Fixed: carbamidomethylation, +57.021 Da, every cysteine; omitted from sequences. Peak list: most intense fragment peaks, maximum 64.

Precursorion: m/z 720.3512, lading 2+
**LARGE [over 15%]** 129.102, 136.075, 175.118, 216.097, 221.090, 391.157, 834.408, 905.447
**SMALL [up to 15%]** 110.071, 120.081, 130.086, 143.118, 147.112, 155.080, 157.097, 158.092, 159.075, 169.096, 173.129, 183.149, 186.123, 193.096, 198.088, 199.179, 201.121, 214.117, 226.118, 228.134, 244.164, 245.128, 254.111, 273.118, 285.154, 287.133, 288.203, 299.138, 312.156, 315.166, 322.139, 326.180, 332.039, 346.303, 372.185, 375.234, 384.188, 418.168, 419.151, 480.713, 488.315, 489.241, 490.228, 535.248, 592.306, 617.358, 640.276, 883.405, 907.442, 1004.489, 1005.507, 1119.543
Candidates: {"YGTNVAGCELSIR": 0.99}
Chemical formula: C60H98N18O21S
Calculated monoisotopic mass: 1438.6875 Da
Explained intensity: 65%
Source protein: Bxi1 protein (DASC09_027610, A0AAV5QLB3)
Order taken from the database: Y1-G2, N4-V5, G7-C8
Fragment annotation:
* 136.075 = Y immonium
* 158.092 = y1-NH3
* 159.075 = internal GT
* 173.129 = internal LS-CO
* 175.118 = y1
* 186.123 = internal NV-CO
* 193.096 = a2
* 198.088 = internal TN-H2O
* 201.121 = internal LS
* 214.117 = internal NV
* 216.097 = internal TN
* 221.090 = b2
* 228.134 = internal VAG
* 273.118 = internal GTN
* 285.154 = internal NVA
* 288.203 = y2
* 315.166 = internal TNV
* 322.139 = b3
* 372.185 = internal GTNV
* 375.234 = y3
* 418.168 = b4-H2O
* 419.151 = b4-NH3
* 488.315 = y4
* 535.248 = b5
* 617.358 = y5
* 834.408 = y7
* 905.447 = y8

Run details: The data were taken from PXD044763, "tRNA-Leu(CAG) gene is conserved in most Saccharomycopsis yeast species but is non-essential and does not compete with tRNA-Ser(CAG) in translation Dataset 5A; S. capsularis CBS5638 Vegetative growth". Derived from Saccharomycopsis capsularis. Conditions of this sample: strain: CBS5638; material: cells; time: 3 days (vegetative growth); medium: YPD agar. The protease used was trypsin. Instrument: Q Exactive. Fragments with a clear isotope pattern were recalculated as singly charged ions.